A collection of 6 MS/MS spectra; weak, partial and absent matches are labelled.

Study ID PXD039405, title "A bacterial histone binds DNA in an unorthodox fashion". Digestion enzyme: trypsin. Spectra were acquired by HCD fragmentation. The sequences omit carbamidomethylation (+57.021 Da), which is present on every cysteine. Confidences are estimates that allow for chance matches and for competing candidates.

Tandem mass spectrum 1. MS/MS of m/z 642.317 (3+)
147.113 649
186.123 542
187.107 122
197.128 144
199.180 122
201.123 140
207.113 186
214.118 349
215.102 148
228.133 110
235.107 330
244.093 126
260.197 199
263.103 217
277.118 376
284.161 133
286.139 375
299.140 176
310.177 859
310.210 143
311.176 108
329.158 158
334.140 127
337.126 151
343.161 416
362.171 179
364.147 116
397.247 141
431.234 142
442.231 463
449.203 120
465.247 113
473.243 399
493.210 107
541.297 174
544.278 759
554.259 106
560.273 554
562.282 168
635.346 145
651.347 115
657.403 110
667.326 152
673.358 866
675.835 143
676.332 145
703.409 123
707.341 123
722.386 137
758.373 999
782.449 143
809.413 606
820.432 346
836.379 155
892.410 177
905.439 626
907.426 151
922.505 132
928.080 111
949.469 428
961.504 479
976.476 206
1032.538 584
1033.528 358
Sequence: IPVSFEFEAFDVAYYK (confidence 99%)
Chemical formula: C95H129N17O26 | Calculated mass: 1923.9295 Da | Intensity explained: 46%
Labelled peaks:
147.113 649 y1
186.123 542 ?
187.107 122 ?
197.128 144 ?
199.180 122 ?
201.123 140 ?
207.113 186 ?
214.118 349 ?
215.102 148 ?
228.133 110 ?
235.107 330 ?
244.093 126 ?
260.197 199 ?
263.103 217 ?
277.118 376 ?
284.161 133 internal-PVS
286.139 375 internal-DVA
299.140 176 ?
310.177 859 y2
310.210 143 b3
311.176 108 ?
329.158 158 ?
334.140 127 internal-AFD
337.126 151 ?
343.161 416 ?
362.171 179 internal-FDV
364.147 116 ?
397.247 141 b4
431.234 142 ?
442.231 463 ?
449.203 120 internal-DVAY
465.247 113 ?
473.243 399 y3
493.210 107 ?
541.297 174 ?
544.278 759 y4
554.259 106 ?
560.273 554 internal-PVSFE
562.282 168 ?
635.346 145 ?
651.347 115 ?
657.403 110 ?
667.326 152 ?
673.358 866 b6
675.835 143 ?
676.332 145 ?
703.409 123 ?
707.341 123 internal-PVSFEF
722.386 137 ?
758.373 999 y6
782.449 143 ?
809.413 606 ?
820.432 346 b7
836.379 155 ?
892.410 177 ?
905.439 626 y7
907.426 151 ?
922.505 132 ?
928.080 111 ?
949.469 428 b8
961.504 479 ?
976.476 206 y8
1032.538 584 ?
1033.528 358 ?
Further peaks fit a co-eluting peptide: NEAALTEYLLSSGLGNFK (3+), giving b2 244.09; y4 465.25; y7 722.39; y8 809.41; b8 892.41; y9 922.51

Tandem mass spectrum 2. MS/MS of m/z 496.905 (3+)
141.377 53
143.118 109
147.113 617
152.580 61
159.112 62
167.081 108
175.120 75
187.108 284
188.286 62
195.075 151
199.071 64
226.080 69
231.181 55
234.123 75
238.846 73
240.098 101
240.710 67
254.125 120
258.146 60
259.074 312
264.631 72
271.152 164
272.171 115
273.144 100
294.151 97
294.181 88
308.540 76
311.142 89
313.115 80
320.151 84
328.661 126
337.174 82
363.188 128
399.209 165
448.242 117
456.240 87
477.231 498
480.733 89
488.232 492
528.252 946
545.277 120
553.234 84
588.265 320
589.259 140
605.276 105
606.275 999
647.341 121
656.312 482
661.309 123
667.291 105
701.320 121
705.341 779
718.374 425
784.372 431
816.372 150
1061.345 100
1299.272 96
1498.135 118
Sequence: NRQEQQVENSEK (confidence 99%)
Chemical formula: C58H97N21O25 | Calculated mass: 1487.6964 Da | Intensity explained: 55%
Labelled peaks:
141.377 53 ?
143.118 109 ?
147.113 617 y1
152.580 61 ?
159.112 62 ?
167.081 108 ?
175.120 75 ?
187.108 284 ?
188.286 62 ?
195.075 151 ?
199.071 64 ?
226.080 69 ?
231.181 55 ?
234.123 75 ?
238.846 73 ?
240.098 101 ?
240.710 67 ?
254.125 120 b2-17
258.146 60 y2-18
259.074 312 ?
264.631 72 b4(2+)
271.152 164 b2
272.171 115 ?
273.144 100 ?
294.151 97 ?
294.181 88 ?
308.540 76 ?
311.142 89 ?
313.115 80 ?
320.151 84 b5-17(2+)
328.661 126 b5(2+)
337.174 82 ?
363.188 128 y3
399.209 165 b3
448.242 117 ?
456.240 87 ?
477.231 498 y4
480.733 89 ?
488.232 492 ?
528.252 946 b4
545.277 120 ?
553.234 84 ?
588.265 320 y5-18
589.259 140 ?
605.276 105 ?
606.275 999 y5
647.341 121 ?
656.312 482 b5
661.309 123 ?
667.291 105 ?
701.320 121 ?
705.341 779 y6
718.374 425 ?
784.372 431 b6
816.372 150 y7-17
1061.345 100 ?
1299.272 96 ?
1498.135 118 ?

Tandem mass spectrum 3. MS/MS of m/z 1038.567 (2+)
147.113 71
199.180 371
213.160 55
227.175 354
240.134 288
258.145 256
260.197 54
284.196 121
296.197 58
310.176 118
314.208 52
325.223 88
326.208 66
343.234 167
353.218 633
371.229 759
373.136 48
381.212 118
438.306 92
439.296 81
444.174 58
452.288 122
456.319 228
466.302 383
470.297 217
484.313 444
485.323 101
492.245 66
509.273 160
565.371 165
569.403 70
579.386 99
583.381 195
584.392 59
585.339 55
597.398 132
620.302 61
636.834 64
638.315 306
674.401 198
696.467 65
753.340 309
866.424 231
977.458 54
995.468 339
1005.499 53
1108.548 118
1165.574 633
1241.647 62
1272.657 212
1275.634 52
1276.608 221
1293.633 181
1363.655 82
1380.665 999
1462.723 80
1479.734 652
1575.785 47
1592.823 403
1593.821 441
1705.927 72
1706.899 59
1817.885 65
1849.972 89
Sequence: IIGSIIVSQGIEIDEQAYK (confidence 99%)
Chemical formula: C93H154N22O31 | Calculated mass: 2075.1150 Da | Intensity explained: 81%
Labelled peaks:
147.113 71 y1
199.180 371 a2
213.160 55 internal-IV
227.175 354 b2
240.134 288 internal-IGS-18
258.145 256 internal-IGS
260.197 54 ?
284.196 121 b3
296.197 58 internal-SII-18
310.176 118 y2
314.208 52 internal-SII
325.223 88 ?
326.208 66 ?
343.234 167 a4
353.218 633 b4-18
371.229 759 b4
373.136 48 internal-DEQ
381.212 118 y3
438.306 92 ?
439.296 81 ?
444.174 58 internal-DEQA
452.288 122 ?
456.319 228 a5
466.302 383 b5-18
470.297 217 ?
484.313 444 b5
485.323 101 ?
492.245 66 y4-17
509.273 160 y4
565.371 165 ?
569.403 70 a6
579.386 99 b6-18
583.381 195 ?
584.392 59 ?
585.339 55 ?
597.398 132 b6
620.302 61 y5-18
636.834 64 ?
638.315 306 y5
674.401 198 ?
696.467 65 b7
753.340 309 y6
866.424 231 y7
977.458 54 y8-18
995.468 339 y8
1005.499 53 ?
1108.548 118 y9
1165.574 633 y10
1241.647 62 ?
1272.657 212 ?
1275.634 52 ?
1276.608 221 y11-17
1293.633 181 y11
1363.655 82 ?
1380.665 999 y12
1462.723 80 ?
1479.734 652 y13
1575.785 47 y14-17
1592.823 403 y14
1593.821 441 y14 isotope
1705.927 72 ?
1706.899 59 ?
1817.885 65 ?
1849.972 89 ?

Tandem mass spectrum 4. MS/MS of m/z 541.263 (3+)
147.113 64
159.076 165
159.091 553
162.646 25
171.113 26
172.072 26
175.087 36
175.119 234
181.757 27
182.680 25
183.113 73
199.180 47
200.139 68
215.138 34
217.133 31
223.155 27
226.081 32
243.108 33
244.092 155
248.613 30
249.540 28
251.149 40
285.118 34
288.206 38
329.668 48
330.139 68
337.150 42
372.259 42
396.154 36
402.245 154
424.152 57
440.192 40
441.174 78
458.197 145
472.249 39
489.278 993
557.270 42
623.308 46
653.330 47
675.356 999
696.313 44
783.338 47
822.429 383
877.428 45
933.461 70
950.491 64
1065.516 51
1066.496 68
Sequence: SAGNQVDQFWSNIR (confidence 99%)
Chemical formula: C70H104N22O23 | Calculated mass: 1620.7645 Da | Intensity explained: 80%
Labelled peaks:
147.113 64 ?
159.076 165 b2
159.091 553 imm(W)
162.646 25 ?
171.113 26 ?
172.072 26 internal-GN
175.087 36 ?
175.119 234 y1
181.757 27 ?
182.680 25 ?
183.113 73 ?
199.180 47 ?
200.139 68 ?
215.138 34 ?
217.133 31 ?
223.155 27 ?
226.081 32 ?
243.108 33 internal-NQ
244.092 155 internal-DQ
248.613 30 ?
249.540 28 ?
251.149 40 ?
285.118 34 ?
288.206 38 y2
329.668 48 y5-17(2+)
330.139 68 b4
337.150 42 ?
372.259 42 ?
396.154 36 ?
402.245 154 y3
424.152 57 ?
440.192 40 b5-18
441.174 78 b5-17
458.197 145 b5
472.249 39 y4-17
489.278 993 y4
557.270 42 b6
623.308 46 ?
653.330 47 ?
675.356 999 y5
696.313 44 ?
783.338 47 b8-17
822.429 383 y6
877.428 45 ?
933.461 70 y7-17
950.491 64 y7
1065.516 51 y8
1066.496 68 ?

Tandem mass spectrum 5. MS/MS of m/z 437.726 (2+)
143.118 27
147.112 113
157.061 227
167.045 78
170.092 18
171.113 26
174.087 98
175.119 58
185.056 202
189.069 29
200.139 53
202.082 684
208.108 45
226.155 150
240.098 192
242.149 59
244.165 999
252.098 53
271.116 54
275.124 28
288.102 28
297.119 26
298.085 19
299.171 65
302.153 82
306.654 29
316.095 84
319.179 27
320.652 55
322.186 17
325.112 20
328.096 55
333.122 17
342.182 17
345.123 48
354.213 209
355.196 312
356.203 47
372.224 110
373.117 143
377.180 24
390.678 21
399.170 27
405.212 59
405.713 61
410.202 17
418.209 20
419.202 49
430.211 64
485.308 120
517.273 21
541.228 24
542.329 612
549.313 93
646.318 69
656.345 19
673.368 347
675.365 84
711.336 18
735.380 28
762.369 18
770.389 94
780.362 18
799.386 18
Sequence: SNMGIQPK (confidence 99%)
Chemical formula: C36H63N11O12S | Calculated mass: 873.4378 Da | Intensity explained: 71%
Labelled peaks:
143.118 27 internal-GI-28
147.112 113 y1
157.061 227 ?
167.045 78 ?
170.092 18 ?
171.113 26 internal-GI
174.087 98 a2
175.119 58 ?
185.056 202 b2-17
189.069 29 internal-MG
200.139 53 ?
202.082 684 b2
208.108 45 ?
226.155 150 y2-18
240.098 192 ?
242.149 59 internal-IQ
244.165 999 y2
252.098 53 ?
271.116 54 ?
275.124 28 ?
288.102 28 ?
297.119 26 ?
298.085 19 ?
299.171 65 internal-GIQ
302.153 82 internal-MGI
306.654 29 ?
316.095 84 b3-17
319.179 27 ?
320.652 55 ?
322.186 17 ?
325.112 20 ?
328.096 55 ?
333.122 17 b3
342.182 17 ?
345.123 48 ?
354.213 209 y3-18
355.196 312 y3-17
356.203 47 ?
372.224 110 y3
373.117 143 b4-17
377.180 24 ?
390.678 21 ?
399.170 27 ?
405.212 59 ?
405.713 61 ?
410.202 17 ?
418.209 20 ?
419.202 49 ?
430.211 64 internal-MGIQ
485.308 120 y4
517.273 21 ?
541.228 24 ?
542.329 612 y5
549.313 93 ?
646.318 69 ?
656.345 19 y6-17
673.368 347 y6
675.365 84 ?
711.336 18 ?
735.380 28 ?
762.369 18 ?
770.389 94 y7-17
780.362 18 ?
799.386 18 ?

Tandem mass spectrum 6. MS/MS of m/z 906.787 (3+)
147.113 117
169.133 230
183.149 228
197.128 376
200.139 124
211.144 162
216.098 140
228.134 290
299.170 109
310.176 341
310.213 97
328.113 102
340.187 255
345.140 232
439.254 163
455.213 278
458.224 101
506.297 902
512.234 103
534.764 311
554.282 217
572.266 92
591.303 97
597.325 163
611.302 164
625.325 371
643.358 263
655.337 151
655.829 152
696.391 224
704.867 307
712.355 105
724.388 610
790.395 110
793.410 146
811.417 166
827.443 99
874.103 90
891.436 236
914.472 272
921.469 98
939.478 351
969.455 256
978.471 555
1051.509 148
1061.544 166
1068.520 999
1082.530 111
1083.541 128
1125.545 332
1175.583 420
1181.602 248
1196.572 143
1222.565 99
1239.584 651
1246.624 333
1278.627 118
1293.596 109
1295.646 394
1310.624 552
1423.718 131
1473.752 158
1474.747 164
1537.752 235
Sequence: PVLEDGISQEINLANFSTM[+15.9949]HPVYK (confidence 70%)
Labelled peaks:
147.113 117 y1
169.133 230 a2
183.149 228 ?
197.128 376 b2
200.139 124 internal-IN-28
211.144 162 ?
216.098 140 internal-SQ
228.134 290 internal-IN
299.170 109 internal-NLA
310.176 341 y2
310.213 97 b3
328.113 102 ?
340.187 255 ?
345.140 232 internal-SQE
439.254 163 b4
455.213 278 ?
458.224 101 internal-ISQE
506.297 902 y4
512.234 103 ?
534.764 311 ?
554.282 217 b5
572.266 92 ?
591.303 97 ?
597.325 163 ?
611.302 164 b6
625.325 371 ?
643.358 263 y5
655.337 151 ?
655.829 152 ?
696.391 224 a7
704.867 307 ?
712.355 105 y12(2+)
724.388 610 b7
790.395 110 y6
793.410 146 b8-18
811.417 166 b8
827.443 99 y7-64
874.103 90 ?
891.436 236 y7
914.472 272 y8-64
921.469 98 b9-18
939.478 351 b9
969.455 256 ?
978.471 555 y8
1051.509 148 ?
1061.544 166 y9-64
1068.520 999 b10
1082.530 111 ?
1083.541 128 ?
1125.545 332 y9
1175.583 420 y10-64
1181.602 248 b11
1196.572 143 b22-17(2+)
1222.565 99 y10-17
1239.584 651 y10
1246.624 333 y11-64
1278.627 118 b12-17
1293.596 109 y11-17
1295.646 394 b12
1310.624 552 y11
1423.718 131 ?
1473.752 158 y13-64
1474.747 164 y13-64 isotope
1537.752 235 y13